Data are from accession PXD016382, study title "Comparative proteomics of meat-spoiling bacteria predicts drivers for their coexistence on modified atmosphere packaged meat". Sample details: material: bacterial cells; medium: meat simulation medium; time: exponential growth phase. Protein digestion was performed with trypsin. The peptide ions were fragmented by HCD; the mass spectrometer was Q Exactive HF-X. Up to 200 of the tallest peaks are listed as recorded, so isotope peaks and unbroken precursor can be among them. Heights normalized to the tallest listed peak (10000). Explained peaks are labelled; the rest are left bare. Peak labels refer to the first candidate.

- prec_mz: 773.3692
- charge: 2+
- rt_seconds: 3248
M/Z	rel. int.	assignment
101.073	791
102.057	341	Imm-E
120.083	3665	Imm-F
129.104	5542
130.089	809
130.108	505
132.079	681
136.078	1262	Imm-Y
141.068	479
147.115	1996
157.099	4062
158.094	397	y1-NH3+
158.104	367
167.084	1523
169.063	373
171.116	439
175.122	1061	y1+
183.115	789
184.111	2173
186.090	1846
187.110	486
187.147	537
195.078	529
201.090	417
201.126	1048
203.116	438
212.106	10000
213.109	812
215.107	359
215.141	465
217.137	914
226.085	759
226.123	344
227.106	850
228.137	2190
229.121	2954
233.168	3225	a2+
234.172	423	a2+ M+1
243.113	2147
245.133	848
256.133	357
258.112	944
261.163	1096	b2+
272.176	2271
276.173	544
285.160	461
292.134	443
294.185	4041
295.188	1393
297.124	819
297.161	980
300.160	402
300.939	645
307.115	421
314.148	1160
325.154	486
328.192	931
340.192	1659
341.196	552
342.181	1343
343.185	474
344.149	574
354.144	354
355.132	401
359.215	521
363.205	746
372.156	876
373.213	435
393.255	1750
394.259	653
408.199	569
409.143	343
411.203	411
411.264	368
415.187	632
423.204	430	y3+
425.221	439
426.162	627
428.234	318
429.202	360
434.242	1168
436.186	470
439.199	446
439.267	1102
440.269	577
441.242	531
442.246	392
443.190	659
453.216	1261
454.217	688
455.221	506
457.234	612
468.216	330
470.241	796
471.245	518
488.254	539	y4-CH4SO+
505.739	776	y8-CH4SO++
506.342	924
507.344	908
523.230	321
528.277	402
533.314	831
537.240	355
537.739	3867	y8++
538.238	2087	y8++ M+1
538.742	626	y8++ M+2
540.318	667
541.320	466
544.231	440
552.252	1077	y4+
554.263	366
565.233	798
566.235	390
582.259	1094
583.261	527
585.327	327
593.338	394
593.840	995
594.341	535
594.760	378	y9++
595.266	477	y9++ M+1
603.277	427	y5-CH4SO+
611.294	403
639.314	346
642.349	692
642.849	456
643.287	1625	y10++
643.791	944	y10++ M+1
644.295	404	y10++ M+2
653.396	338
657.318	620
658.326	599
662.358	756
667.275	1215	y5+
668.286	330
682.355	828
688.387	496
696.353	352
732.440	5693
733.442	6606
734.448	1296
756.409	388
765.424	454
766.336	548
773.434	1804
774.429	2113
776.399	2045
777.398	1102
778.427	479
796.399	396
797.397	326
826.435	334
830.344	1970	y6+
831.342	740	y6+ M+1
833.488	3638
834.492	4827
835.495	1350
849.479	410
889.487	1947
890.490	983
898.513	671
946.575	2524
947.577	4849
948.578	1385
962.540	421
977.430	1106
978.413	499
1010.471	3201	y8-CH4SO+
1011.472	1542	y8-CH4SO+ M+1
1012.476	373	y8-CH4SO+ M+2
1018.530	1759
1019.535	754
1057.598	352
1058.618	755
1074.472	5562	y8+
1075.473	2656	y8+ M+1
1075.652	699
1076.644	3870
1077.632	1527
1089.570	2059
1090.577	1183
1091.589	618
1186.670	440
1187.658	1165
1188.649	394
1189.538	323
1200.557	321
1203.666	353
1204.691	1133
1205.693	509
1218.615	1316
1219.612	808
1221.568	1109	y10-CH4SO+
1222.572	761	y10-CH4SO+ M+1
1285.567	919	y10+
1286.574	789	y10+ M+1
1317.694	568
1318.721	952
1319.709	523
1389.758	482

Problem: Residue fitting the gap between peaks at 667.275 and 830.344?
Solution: The residue mass of tyrosine (Y) is 163.063, which matches the gap of 163.069.

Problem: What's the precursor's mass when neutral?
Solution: The value is 1544.724 Da, the product of (m/z − 1.00728) and 2.

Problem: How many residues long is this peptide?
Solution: It has 12 residues.

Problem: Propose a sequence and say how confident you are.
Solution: {"FLPNPFYDETM[Oxidation]R": "99%"}
Another precursor seems to contribute: IDVEAELNEVASTR [z=2] - 229.121 is b2+ | 328.192 is b3+ | 363.205 is y3+ | 434.242 is y4+ | 457.234 is b4+ | 533.314 is y5+ | 657.318 is b6+ | 662.358 is y6+ | 776.399 is y7+ | 889.487 is y8+ | 1018.530 is y9+ | 1089.570 is y10+ | 1218.615 is y11+